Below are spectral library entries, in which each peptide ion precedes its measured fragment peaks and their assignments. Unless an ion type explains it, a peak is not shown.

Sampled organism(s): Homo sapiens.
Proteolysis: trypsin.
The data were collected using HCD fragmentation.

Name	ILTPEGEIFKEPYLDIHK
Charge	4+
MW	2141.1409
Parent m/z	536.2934
#,m/z (Th),abundance,Ion
1,102.055,19,immonium E
2,110.071,67,immonium H
3,120.081,90,immonium F
4,129.102,100,y1-18
5,130.086,17,y1-17
6,136.076,54,immonium Y
7,147.113,23,y1
8,199.180,85,a2
9,227.175,36,b2
10,266.160,32,y2-18
11,284.124,16,int PEG
12,284.171,37,y2
13,300.155,10,int GEI
14,316.112,5,int EGE
15,328.221,5,b3
16,366.178,10,int DIH
17,397.255,13,y3
18,405.214,9,int FKE
19,413.166,28,int PEGE
20,489.235,31,int PYLD
21,512.283,20,y4
22,526.249,6,int PEGEI
23,625.364,20,y5
24,722.366,10,b7-18
25,788.427,17,y6
26,885.480,45,y7
27,1014.517,5,y8
//
ID confidence: 0.99